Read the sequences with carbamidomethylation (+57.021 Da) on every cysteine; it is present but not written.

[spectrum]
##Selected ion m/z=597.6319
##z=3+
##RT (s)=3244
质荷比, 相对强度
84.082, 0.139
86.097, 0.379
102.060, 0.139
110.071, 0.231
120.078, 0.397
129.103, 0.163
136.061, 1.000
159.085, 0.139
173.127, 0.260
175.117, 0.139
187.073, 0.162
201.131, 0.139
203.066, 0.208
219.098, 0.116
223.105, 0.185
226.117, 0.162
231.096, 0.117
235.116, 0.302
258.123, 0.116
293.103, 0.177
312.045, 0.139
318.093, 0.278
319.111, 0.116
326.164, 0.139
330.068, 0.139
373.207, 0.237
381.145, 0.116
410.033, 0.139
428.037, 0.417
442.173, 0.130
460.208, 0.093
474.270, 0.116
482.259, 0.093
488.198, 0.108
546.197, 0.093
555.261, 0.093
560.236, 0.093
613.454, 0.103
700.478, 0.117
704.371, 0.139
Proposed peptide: SDDVALPLEFTEAAANK
ID confidence: strong
Next best: none
Modified residues: none | Theoretical neutral mass: 1789.8734 Da | Explained intensity: 20% | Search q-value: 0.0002 | Residues the ladder does not order: S1-D2, V4-A5, L6-E12, A13-K17
Interpreted peaks:
immonium K-NH3	84.082
immonium L/I	86.097
y1-H2O	129.103
b2	203.066
b3	318.093
a5	460.208
y5	474.270
b5	488.198

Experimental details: Enzymatic digestion was performed using trypsin.